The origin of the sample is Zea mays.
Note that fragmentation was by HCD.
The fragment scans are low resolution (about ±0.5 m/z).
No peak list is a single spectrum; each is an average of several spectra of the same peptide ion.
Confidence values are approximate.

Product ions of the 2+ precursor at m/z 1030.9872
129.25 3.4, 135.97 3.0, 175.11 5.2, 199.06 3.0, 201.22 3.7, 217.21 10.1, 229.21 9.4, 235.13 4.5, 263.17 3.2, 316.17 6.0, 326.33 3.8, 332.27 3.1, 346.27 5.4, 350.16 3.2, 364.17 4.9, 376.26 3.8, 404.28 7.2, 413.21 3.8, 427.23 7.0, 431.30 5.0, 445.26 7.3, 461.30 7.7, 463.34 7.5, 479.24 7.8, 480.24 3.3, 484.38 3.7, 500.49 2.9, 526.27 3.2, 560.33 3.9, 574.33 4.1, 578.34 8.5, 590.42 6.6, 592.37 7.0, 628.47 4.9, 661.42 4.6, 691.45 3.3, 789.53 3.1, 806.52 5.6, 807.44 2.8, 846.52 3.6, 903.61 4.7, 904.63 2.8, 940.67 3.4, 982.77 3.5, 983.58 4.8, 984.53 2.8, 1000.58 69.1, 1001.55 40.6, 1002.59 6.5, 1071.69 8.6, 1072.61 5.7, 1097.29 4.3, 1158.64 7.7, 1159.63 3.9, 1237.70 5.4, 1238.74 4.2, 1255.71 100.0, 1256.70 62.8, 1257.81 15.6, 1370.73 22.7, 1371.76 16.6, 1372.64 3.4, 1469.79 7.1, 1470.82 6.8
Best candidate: IDFSEVDPSAPGGQAWGTAR
Estimated confidence: 99%
Next best: none
Ion assignments:
- 175.11: y1
- 404.28: y4
- 590.42: y5
- 661.42: y6
- 789.53: y7
- 846.52: y8
- 1000.58: y10
- 1071.69: y11
- 1255.71: y13
- 628.47: y13++
- 1370.73: y14
- 1469.79: y15
- 229.21: b2
- 376.26: b3
- 463.34: b4
- 592.37: b5
- 691.45: b6
- 806.52: b7
- 983.58: y10-NH3
- 1237.70: y13-H2O
- 445.26: b4-H2O
- 574.33: b5-H2O
- 201.22: a2
- 807.44: b7 M+1
- 984.53: y10-NH3 M+1
- 1001.55: y10 M+1
- 1072.61: y11 M+1
- 1256.70: y13 M+1
- 1371.76: y14 M+1
- 1470.82: y15 M+1